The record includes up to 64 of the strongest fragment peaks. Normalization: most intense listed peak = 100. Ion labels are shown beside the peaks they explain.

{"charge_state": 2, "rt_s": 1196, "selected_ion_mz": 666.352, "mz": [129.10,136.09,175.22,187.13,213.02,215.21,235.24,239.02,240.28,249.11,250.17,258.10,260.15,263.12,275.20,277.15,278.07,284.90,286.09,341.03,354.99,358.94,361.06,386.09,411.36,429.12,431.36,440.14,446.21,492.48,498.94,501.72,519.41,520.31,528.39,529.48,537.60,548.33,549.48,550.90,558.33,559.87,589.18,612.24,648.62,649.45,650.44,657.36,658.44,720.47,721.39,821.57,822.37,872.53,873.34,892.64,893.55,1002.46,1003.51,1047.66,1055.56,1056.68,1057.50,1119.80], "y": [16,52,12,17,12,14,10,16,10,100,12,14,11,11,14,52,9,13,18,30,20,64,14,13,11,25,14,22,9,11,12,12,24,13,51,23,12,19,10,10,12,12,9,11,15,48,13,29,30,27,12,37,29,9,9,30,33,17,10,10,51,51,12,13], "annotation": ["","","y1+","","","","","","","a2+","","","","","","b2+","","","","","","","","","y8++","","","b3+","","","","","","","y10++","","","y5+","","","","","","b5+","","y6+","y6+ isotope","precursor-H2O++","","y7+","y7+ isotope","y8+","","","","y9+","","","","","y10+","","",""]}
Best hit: YIYATATSTGKR
Posterior probability: 0.99
Modified residues: none | Elemental formula: C59H94N16O19 | Calculated monoisotopic mass: 1330.6881 Da | Explained intensity: 39% | Bonds covered: 7 of 11 | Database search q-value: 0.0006 | Observed mass: 1330.689 Da | Order taken from the database: Y1-I2, S8-K11

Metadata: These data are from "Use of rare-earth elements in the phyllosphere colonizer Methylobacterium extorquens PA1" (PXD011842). The biological material was derived from Methylorubrum extorquens PA1. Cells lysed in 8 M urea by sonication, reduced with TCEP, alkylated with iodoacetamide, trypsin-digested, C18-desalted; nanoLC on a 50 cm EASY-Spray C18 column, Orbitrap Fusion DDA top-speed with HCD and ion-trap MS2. Recorded for this sample: strain: PA1; material: bacterial cells. Proteins were cut into peptides with trypsin. Mass spectrometer Orbitrap Fusion, fragmentation HCD. Fragments were measured at unit resolution, so match them within 0.5 m/z.